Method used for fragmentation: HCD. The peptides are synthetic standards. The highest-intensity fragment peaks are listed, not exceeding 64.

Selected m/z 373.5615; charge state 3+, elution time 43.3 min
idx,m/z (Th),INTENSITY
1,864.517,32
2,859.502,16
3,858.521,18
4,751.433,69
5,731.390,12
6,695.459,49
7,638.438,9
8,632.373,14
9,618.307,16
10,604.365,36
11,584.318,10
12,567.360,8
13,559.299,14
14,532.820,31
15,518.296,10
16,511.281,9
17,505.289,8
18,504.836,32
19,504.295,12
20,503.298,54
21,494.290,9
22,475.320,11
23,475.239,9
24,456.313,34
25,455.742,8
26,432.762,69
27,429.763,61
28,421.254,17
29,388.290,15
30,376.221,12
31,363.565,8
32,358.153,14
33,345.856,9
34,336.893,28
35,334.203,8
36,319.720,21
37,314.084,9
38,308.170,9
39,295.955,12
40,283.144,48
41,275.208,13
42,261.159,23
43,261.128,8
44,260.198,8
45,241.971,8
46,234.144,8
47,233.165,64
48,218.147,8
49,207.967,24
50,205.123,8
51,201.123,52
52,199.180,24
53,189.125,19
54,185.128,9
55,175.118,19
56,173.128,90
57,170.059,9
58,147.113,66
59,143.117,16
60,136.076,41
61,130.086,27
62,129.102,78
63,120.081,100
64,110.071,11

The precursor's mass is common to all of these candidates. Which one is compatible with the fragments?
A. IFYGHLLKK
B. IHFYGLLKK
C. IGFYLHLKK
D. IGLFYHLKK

Answer: A
How many b and y ions match? 12 for A, 6 for B, 7 for C and 5 for D.

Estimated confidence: 99%
Peak labels:
ion	m/z
y1+	147.113
y2+	275.208
y3+	388.290
y5+	638.438
y5++	319.720
y6+	695.459
y7+	858.521
y7++	429.763
y8++	503.298
b2+	261.159
b5+	618.307
b6+	731.390
y1-H2O+	129.102
y1-NH3+	130.086
y7-NH3++	421.254
a2+	233.165
GHL internal	308.170
YGH internal	358.153
imm. H	110.071
imm. F	120.081
imm. Y	136.076